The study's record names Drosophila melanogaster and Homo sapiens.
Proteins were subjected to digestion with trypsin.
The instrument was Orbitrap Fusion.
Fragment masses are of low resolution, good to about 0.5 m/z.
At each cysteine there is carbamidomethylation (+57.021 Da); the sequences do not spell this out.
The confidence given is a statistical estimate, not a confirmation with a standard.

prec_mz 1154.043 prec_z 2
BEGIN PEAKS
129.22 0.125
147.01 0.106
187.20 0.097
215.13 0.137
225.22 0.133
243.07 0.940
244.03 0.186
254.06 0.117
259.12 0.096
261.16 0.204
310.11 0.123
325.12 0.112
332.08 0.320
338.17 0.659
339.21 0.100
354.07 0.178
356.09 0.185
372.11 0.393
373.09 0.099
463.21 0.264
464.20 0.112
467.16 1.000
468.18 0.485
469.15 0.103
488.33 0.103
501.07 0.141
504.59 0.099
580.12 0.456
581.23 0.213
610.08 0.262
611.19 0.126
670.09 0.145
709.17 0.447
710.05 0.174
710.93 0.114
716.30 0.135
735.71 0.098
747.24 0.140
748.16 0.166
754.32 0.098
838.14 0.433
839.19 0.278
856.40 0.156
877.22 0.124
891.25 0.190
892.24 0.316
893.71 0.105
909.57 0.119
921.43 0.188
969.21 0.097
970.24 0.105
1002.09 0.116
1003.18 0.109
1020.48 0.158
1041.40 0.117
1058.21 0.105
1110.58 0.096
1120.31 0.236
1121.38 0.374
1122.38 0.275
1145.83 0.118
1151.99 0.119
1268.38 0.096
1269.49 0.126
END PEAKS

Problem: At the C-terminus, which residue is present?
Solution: Lysine, K.

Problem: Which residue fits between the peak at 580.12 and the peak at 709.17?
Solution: The separation is 129.05, consistent with glutamate (E) at residue mass 129.04.

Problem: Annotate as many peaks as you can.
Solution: 147.01: y1, 261.16: y2, 332.08: y3, 463.21: y4, 610.08: y5, 747.24: y6, 891.25: y8, 1120.31: y10, 338.17: b3, 467.16: b4, 580.12: b5, 709.17: b6, 838.14: b7, 969.21: b8, 243.07: y2-H2O, 310.11: a3, 464.20: y4 M+1, 581.23: b5 M+1, 611.19: y5 M+1, 710.05: b6 M+1, 839.19: b7 M+1

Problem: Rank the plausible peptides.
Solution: [Gln->pyro-Glu]-QLLELEEMAFTQGSHFMANK
Reliability: almost certain, 99%

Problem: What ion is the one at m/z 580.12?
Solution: You are looking at b5 at m/z 580.12, which corresponds to the first 5 residues (QLLEL), charge 1+.

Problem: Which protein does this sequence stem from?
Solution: U5 small nuclear ribonucleoprotein 200 kDa helicase (Brr2, Q9VUV9, Drosophila melanogaster), residues 407 to 426.